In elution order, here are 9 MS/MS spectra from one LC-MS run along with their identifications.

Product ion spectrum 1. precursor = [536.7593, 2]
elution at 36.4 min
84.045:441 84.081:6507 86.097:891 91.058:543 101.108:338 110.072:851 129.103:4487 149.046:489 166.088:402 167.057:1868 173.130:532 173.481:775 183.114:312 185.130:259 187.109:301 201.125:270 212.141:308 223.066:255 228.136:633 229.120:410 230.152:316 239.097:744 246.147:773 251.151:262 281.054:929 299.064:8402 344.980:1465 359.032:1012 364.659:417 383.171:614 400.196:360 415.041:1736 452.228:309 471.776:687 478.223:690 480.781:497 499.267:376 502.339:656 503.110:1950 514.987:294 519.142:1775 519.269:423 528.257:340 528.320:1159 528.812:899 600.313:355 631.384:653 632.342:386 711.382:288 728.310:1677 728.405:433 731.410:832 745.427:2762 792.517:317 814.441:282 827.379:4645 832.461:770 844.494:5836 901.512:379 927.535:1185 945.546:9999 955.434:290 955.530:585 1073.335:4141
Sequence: HLSNM(ox)EVQV - 90%
Calculated mass: 1071.5019 Da
Cleavages seen: 5 of 8
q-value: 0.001
Protein match: Nucleoprotein TPR (TPR, P12270)
Location: 907-915
Taxon: Homo sapiens
Marked peaks:
imm E-H2O 84.045
imm L/I 86.097
imm H 110.072
y_2-H2O 228.136
y_2-NH3 229.120
y_2 246.147
b_2 251.151
b_6(2+) 364.659
b_4 452.228
b_8(2+) 478.223
b_6 728.310
b_7 827.379
b_8 955.434
Probable co-eluting peptide: KTVNERITL (2+), giving b_2 230.152, y_4 502.339, y_5 631.384, y_6 745.427, y_7 844.494, y_8 945.546

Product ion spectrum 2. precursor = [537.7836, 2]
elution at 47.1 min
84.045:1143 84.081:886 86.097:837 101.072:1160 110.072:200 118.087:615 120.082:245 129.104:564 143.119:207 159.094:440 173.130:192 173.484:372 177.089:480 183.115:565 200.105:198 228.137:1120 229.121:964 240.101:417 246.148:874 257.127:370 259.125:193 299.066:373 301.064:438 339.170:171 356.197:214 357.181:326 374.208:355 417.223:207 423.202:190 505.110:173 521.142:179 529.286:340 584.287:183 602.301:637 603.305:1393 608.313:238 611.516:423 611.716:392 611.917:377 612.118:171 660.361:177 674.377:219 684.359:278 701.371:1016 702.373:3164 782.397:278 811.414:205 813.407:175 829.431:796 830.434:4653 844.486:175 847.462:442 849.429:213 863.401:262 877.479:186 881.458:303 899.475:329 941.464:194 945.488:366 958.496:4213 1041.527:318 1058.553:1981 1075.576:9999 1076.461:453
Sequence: KASEWVQQV - 90%
Calculated mass: 1073.5506 Da
Cleavages seen: 4 of 8
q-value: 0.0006
Protein match: Alanine--tRNA ligase, cytoplasmic (AARS1, P49588)
Location: 915-923
Taxon: Homo sapiens
Marked peaks:
imm E-H2O 84.045
imm K-NH3 84.081
imm Q 101.072
y_1 118.087
imm W 159.094
b_2-NH3 183.115
y_2-H2O 228.137
y_2-NH3 229.121
y_2 246.148
y_3-H2O 356.197
y_3-NH3 357.181
y_3 374.208
b_5-H2O 584.287
b_5 602.301
b_6 701.371
b_7-H2O 811.414
b_7 829.431

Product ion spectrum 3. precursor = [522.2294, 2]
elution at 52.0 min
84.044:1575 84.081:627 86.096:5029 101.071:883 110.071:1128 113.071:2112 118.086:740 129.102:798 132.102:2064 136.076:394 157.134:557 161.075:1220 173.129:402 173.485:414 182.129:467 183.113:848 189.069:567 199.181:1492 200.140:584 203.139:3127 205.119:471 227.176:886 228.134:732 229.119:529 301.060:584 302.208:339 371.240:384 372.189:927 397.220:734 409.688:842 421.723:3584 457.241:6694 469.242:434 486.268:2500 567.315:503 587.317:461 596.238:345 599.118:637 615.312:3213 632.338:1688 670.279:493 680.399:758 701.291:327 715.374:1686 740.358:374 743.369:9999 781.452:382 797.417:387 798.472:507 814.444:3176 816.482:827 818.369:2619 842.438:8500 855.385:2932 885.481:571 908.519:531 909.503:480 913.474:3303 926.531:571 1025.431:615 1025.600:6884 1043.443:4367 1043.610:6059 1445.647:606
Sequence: GMDDDIHQL - 90%
Calculated mass: 1042.4390 Da
Cleavages seen: 4 of 8
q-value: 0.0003
Protein match: ETS-related transcription factor Elf-4 (ELF4, Q99607)
Location: 18-26
Taxon: Homo sapiens
Marked peaks:
imm Q-NH3 84.044
imm L/I 86.096
imm Q 101.071
imm H 110.071
y_1 132.102
a_2 161.075
b_2 189.069
y_3 397.220
y_6 740.358
y_7 855.385
p 1043.443

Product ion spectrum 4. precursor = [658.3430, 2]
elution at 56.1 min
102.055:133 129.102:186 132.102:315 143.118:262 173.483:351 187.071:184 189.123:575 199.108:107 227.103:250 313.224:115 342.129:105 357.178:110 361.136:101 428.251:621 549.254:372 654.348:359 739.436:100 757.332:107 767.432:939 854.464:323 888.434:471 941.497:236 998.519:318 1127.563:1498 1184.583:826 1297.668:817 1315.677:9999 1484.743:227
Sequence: KALDPEISSGEGL - 99%
Calculated mass: 1314.6667 Da
Cleavages seen: 9 of 12
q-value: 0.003
Protein match: Desmocollin-1 (DSC1, Q08554)
Location: 494-506
Taxon: Homo sapiens
Marked peaks:
imm E 102.055
y_1 132.102
y_2 189.123
b_3 313.224
internal DPE 342.129
y_4-H2O 357.178
internal SSGE 361.136
b_4 428.251
y_6 549.254
b_6 654.348
a_7 739.436
b_7 767.432
b_8 854.464
y_9 888.434
b_9 941.497
b_10 998.519
b_11 1127.563
b_12 1184.583
p 1315.677

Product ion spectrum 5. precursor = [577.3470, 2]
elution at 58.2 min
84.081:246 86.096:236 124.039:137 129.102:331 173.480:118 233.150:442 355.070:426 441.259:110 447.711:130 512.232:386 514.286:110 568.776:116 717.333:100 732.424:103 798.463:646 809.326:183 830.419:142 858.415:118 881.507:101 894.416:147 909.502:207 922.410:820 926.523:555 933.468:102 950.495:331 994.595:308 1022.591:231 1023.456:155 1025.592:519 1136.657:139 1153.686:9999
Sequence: KVQPRNWLL - 90%
Calculated mass: 1152.6768 Da
Cleavages seen: 5 of 8
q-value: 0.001
Protein match: Mitochondrial pyruvate carrier 1 (MPC1, Q9Y5U8)
Location: 72-80
Taxon: Homo sapiens
Marked peaks:
imm K-NH3 84.081
imm L/I 86.096
y_6 798.463
a_7 881.507
b_7 909.502
y_7 926.523
a_8 994.595
b_8 1022.591
y_8 1025.592
p 1153.686

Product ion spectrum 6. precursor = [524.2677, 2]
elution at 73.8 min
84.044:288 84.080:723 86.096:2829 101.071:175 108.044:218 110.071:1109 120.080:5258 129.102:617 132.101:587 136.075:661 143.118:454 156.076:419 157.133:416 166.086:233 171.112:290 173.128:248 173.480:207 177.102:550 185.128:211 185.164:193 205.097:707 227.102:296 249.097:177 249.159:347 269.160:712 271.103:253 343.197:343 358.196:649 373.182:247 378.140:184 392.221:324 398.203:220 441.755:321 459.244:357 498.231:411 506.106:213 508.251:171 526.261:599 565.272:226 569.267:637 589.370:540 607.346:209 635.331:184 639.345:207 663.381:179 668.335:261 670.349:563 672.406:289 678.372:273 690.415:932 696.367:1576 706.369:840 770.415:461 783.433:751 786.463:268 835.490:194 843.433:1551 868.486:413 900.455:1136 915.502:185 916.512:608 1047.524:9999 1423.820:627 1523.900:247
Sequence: FGFGIQEHI - 99%
Calculated mass: 1046.5185 Da
Cleavages seen: 8 of 8
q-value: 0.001
Protein match: Large ribosomal subunit protein uL5 (RPL11, P62913)
Location: 105-113
Taxon: Homo sapiens
Marked peaks:
imm E-H2O 84.044
imm L/I 86.096
imm Q 101.071
imm H 110.071
imm F 120.080
y_1 132.101
a_2 177.102
b_2 205.097
y_2 269.160
y_3 398.203
y_4-H2O 508.251
y_4 526.261
y_5 639.345
y_6 696.367
y_7 843.433
y_8 900.455
p 1047.524

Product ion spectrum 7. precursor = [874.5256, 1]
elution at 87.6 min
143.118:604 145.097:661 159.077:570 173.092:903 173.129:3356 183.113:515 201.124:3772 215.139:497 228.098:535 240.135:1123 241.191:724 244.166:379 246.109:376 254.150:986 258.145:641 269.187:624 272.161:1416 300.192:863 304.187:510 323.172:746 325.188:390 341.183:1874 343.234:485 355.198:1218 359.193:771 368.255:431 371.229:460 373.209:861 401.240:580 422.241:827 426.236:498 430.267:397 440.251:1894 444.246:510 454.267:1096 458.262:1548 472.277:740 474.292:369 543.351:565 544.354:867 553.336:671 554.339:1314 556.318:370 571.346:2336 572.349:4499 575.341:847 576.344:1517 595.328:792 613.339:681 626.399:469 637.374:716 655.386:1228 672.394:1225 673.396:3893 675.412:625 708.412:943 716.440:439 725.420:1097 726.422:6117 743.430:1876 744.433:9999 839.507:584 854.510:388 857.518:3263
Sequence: SLVTGITAL - 98%
Calculated mass: 873.5171 Da
Cleavages seen: 7 of 8
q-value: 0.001
Protein match: Anaphase-promoting complex subunit 5 (ANAPC5, Q9UJX4)
Location: 530-538
Taxon: Homo sapiens
Marked peaks:
a_2 173.129
b_2 201.124
internal VTG-H2O 240.135
internal TGI-H2O 254.150
internal VTG 258.145
internal TGI 272.161
b_3 300.192
y_3 304.187
internal LVTG 371.229
internal TGIT 373.209
b_4 401.240
a_5 430.267
b_5-H2O 440.251
b_5 458.262
y_5 474.292
a_6 543.351
b_6-H2O 553.336
b_6 571.346
y_6 575.341
b_7 672.394
b_8-H2O 725.420
b_8 743.430

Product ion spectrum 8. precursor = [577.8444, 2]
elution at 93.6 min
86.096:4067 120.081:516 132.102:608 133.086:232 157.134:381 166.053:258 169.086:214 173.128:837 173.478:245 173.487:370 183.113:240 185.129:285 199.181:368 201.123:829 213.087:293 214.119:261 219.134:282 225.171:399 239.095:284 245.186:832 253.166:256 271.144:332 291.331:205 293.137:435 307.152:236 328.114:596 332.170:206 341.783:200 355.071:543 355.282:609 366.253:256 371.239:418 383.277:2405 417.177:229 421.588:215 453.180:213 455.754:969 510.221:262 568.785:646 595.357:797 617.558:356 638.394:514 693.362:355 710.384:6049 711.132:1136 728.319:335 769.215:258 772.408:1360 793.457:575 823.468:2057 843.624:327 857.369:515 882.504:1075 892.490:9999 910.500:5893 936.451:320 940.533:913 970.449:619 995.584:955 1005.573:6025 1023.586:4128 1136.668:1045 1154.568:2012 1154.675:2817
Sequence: RLIPDDLSLL - 99%
Calculated mass: 1153.6707 Da
Cleavages seen: 6 of 9
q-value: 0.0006
Protein match: NFATC2-interacting protein (NFATC2IP, Q8NCF5)
Location: 135-144
Taxon: Homo sapiens
Marked peaks:
imm L/I 86.096
y_1 132.102
internal LS-CO 173.128
internal LS-H2O 183.113
internal LS 201.123
internal PD 213.087
y_2 245.186
b_2-NH3 253.166
internal PDD 328.114
a_3 355.282
b_3-NH3 366.253
b_3 383.277
b_8(2+) 455.754
b_5 595.357
b_6-NH3 693.362
b_6 710.384
y_7 772.408
b_7 823.468
a_8 882.504
b_8-H2O 892.490
b_8 910.500
a_9 995.584
b_9-H2O 1005.573
b_9 1023.586
p 1154.675

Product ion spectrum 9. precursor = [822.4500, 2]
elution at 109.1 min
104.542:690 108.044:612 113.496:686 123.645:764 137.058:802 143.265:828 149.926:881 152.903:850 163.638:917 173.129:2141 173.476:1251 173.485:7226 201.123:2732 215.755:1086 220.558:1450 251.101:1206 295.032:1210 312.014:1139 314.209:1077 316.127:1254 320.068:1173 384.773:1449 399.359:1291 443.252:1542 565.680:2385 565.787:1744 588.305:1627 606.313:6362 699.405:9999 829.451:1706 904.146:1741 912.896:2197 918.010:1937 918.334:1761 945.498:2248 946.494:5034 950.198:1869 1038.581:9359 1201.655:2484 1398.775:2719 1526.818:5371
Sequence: SILEYPIEPSGVLGAV - 90%
Calculated mass: 1642.8818 Da
Cleavages seen: 7 of 15
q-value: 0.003
Protein match: KH domain-containing RNA-binding protein QKI (QKI, Q96PU8)
Location: 299-314
Taxon: Homo sapiens
Marked peaks:
a_2 173.129
b_2 201.123
b_3 314.209
b_4 443.252
b_5-H2O 588.305
b_5 606.313
y_8 699.405
b_8 945.498
y_11 1038.581
y_12 1201.655
b_13 1398.775
b_15 1526.818

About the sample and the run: The material is from Homo sapiens. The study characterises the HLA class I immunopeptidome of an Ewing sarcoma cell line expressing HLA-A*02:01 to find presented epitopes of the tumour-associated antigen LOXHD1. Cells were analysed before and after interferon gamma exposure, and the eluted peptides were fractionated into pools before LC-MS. Recorded for this sample: run type: fraction series; strain: SK-N-MC expressing HLA-A*02:01; material: cells; health: Ewing sarcoma; treatment: untreated; extract: HLA class I peptides (bb7.2 immunoprecipitation); fraction: 7. Keep in mind that nobody digested this sample with a protease before measuring it. These spectra were measured on Orbitrap Fusion.